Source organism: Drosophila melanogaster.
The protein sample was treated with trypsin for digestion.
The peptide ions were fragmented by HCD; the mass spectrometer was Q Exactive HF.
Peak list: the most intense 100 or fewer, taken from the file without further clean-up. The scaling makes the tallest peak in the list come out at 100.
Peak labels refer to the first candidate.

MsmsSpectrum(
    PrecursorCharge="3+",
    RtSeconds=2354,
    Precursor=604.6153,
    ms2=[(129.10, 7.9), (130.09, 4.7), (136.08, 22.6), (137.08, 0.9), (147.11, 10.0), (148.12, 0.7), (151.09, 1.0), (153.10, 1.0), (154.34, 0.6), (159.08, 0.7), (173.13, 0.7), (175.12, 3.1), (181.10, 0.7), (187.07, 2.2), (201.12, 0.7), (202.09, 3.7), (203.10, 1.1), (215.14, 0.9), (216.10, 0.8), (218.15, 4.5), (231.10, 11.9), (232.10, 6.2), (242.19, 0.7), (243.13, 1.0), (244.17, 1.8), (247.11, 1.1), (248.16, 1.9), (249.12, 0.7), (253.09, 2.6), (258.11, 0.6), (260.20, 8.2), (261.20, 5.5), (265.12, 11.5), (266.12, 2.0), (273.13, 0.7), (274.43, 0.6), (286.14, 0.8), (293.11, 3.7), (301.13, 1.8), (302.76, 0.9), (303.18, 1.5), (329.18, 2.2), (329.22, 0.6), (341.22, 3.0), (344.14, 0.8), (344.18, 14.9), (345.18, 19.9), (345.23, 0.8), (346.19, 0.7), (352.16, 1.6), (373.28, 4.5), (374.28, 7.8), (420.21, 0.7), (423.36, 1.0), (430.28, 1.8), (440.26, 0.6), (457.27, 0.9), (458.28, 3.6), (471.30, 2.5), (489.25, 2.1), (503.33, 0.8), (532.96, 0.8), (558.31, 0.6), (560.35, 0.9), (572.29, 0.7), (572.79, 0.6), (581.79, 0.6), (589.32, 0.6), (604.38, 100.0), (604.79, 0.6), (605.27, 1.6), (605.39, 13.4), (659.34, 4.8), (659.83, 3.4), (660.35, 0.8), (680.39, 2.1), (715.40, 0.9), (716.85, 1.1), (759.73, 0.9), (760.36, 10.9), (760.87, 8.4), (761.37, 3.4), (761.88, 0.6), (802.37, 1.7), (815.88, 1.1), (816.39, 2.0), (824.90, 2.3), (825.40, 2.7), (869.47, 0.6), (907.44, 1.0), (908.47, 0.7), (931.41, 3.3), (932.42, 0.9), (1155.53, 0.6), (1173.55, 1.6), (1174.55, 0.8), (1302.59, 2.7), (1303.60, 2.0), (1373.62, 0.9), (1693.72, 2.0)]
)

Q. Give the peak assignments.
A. 147.11: y1 +K, 218.15: y2 +A, 589.32: y5 +LEE, 659.34: y12^2, 716.85: y13^2 +D, 760.36: y14^2 +S, 824.90: y15^2 +E, 293.11: b2 +YE, 129.10: y1-H2O, 130.09: y1-NH3, 201.12: y2-NH3, 329.18: y3-H2O, 572.29: y5-NH3, 815.88: y15-H2O^2, 265.12: a2, 136.08: imm. Y, 137.08: imm. Y isotope, 148.12: y1 isotope, 266.12: a2 isotope, 659.83: y12^2 isotope, 760.87: y14^2 isotope, 761.37: y14^2 2nd isotope, 761.88: y14^2 3rd isotope, 816.39: y15-H2O^2 isotope, 825.40: y15^2 isotope

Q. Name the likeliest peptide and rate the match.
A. YESDGVARSEELEEAK, 99%

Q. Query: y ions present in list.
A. y1, y2, y5, y12, y13, y14 and y15.

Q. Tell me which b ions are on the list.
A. b2.